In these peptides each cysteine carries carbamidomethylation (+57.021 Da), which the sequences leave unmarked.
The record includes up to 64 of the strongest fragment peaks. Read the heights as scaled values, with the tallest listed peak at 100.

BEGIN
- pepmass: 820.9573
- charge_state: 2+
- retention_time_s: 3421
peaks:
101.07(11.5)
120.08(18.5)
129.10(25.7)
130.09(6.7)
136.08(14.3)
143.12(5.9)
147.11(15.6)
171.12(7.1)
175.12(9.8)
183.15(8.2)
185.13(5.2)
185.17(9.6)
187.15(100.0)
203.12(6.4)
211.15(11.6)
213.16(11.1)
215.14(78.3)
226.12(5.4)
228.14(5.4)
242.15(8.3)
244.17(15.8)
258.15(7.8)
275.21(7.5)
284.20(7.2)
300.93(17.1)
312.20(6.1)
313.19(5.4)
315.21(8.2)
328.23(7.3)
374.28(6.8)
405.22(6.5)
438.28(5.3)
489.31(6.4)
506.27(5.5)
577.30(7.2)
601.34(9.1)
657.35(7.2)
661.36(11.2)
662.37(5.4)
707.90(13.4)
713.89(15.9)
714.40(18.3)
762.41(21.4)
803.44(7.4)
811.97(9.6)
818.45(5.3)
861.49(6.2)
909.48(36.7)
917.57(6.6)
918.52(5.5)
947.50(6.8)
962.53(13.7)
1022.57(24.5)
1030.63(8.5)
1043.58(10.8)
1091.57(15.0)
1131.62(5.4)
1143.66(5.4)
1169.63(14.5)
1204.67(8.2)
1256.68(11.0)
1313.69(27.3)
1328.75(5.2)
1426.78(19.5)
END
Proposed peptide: TILGSFLFTGDDVKK (prob. 99%)
Molecular formula: C76H121N17O23
Theoretical neutral mass: 1639.8821 Da
From protein: ABC transporter ATP-binding protein (CNY62_02695, A0A1D2L7Y9)
Location: 429-443
Protein's organism: Brochothrix thermosphacta
Observed mass: 1639.900 Da
Peak identities: 120.08: imm(F) | 129.10: y1-H2O | 130.09: y1-NH3 | 143.12: internal LG-CO | 147.11: y1 | 171.12: internal LG | 187.15: a2 | 215.14: b2 | 258.15: internal LGS | 275.21: y2 | 284.20: internal ILG | 328.23: b3 | 374.28: y3 | 405.22: internal LGSF | 489.31: y4 | 601.34: b6-H2O | 657.35: y12²⁺ | 661.36: y6 | 713.89: y13²⁺ | 714.40: y13²⁺ isotope | 762.41: y7 | 861.49: b8-H2O | 909.48: y8 | 1022.57: y9 | 1169.63: y10 | 1313.69: y12 | 1426.78: y13

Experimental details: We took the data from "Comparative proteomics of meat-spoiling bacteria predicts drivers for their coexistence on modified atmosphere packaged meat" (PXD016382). Experimental condition: material: bacterial cells; medium: meat simulation medium; time: exponential growth phase. The digesting enzyme was trypsin. Fragment spectra were generated by HCD and measured on Q Exactive HF-X.